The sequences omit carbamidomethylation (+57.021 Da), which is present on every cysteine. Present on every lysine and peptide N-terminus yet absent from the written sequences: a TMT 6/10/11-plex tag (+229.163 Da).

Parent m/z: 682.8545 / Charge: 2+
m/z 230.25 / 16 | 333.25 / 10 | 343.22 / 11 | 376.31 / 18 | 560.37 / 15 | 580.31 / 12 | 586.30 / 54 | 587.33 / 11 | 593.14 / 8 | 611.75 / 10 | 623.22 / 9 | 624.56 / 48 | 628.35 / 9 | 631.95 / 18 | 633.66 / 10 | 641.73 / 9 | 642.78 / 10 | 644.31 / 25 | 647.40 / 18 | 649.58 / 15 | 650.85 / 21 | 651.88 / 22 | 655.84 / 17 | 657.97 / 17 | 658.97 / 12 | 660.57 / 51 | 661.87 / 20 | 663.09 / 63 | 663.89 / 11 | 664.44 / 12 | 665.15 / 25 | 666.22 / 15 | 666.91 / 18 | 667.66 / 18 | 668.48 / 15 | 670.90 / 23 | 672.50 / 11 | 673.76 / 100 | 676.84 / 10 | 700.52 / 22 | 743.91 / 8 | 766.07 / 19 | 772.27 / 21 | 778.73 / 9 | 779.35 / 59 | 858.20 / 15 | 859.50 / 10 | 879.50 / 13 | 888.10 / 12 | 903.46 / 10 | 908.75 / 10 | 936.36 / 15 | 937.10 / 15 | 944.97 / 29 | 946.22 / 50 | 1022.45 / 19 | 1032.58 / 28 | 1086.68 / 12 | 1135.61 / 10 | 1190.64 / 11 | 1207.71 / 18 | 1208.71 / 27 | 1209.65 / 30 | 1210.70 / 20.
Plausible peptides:
1. LQDSVMEASR (prob. 99%)
Calculated monoisotopic mass: 1363.6969 Da
Error: -1.8 ppm
Explained intensity: 25%
Bonds covered: 6 of 9
Organism: Mus musculus
Measured neutral mass: 1363.694 Da
Ion assignments:
* 333.25 = y3+
* 593.14 = y5+
* 779.35 = y7+
* 1022.45 = y9+
* 343.22 = b1+
* 586.30 = b3+
* 903.46 = b6+
* 1032.58 = b7+
* 1190.64 = b9+
* 673.76 = precursor-H2O++
* 587.33 = b3+ isotope

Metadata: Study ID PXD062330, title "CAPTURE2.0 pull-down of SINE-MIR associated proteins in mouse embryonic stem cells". Species sampled: Mus musculus. Recorded for this sample: strain: embryonic stem cells; material: cells; extract: CAPTURE2.0 biotin pull-down (biotinylated dCas9 with MIR-targeting sgRNAs). Protease: trypsin. Recorded with CID fragmentation (instrument: Orbitrap Eclipse). Low-resolution MS/MS; allow 0.5 m/z on fragment masses.